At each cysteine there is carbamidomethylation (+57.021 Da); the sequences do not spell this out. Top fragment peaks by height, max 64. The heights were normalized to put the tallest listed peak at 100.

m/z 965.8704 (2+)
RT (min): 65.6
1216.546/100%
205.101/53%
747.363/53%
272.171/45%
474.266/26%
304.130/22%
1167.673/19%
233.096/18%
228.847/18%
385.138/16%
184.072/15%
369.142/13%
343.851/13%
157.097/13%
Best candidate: TMAES(ph)DPENESADTTPR, probability 90%
Modifications: phosphorylation on S5
Monoisotopic mass: 1929.7299 Da
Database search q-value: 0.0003
Species: Caenorhabditis elegans
Neutral mass: 1929.726 Da
Residues whose order the peaks leave open: T1-M2, E4-D6, P7-E10, S11-D13, P16-R17
Fragment annotation: 272.171 = y2 | 474.266 = y4 | 747.363 = y7 | 1216.546 = y11 | 233.096 = b2 | 304.130 = b3 | 205.101 = a2

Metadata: The sample was obtained from Caenorhabditis elegans. Experimental condition: material: whole animals, neuronal proteins labelled by TurboID; genotype: pan-neuronal pkc-1(A160E) gain of function; pan-neuronal TurboID; time: young adult; extract: streptavidin-enriched proteins, phosphopeptides. Digestion of the proteins employed trypsin. Peptides were fragmented with HCD and the spectra were recorded on Q Exactive HF.